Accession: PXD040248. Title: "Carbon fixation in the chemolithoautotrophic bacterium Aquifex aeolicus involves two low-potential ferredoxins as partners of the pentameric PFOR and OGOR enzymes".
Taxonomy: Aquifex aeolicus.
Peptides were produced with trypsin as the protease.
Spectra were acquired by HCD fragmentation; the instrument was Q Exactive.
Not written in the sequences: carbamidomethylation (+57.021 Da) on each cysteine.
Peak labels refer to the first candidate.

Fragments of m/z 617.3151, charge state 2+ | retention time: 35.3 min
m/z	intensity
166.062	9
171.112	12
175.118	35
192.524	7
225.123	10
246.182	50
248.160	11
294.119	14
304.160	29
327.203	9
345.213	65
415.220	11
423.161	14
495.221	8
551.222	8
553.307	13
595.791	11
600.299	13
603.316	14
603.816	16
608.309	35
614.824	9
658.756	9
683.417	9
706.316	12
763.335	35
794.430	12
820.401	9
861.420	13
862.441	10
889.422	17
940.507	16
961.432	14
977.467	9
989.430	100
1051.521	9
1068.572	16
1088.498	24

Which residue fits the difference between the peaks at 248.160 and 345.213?
The spacing comes out at 97.053. That corresponds to proline (P), residue mass 97.053.

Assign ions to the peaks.
  248.160 y2
  345.213 y3
  683.417 y7
  940.507 y9
  1068.572 y10
  166.062 b1
  294.119 b2
  423.161 b3
  551.222 b4
  889.422 b8
  327.203 y3-H2O
  794.430 y8-NH3
  1051.521 y10-NH3
  861.420 a8
  608.309 precursor-H2O 2+

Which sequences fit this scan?
[+27.9949]-HQEQAGPLPTK
Reliability: fairly high
Competing matches: nothing close

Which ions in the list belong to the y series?
y2, y3, y7, y9 and y10.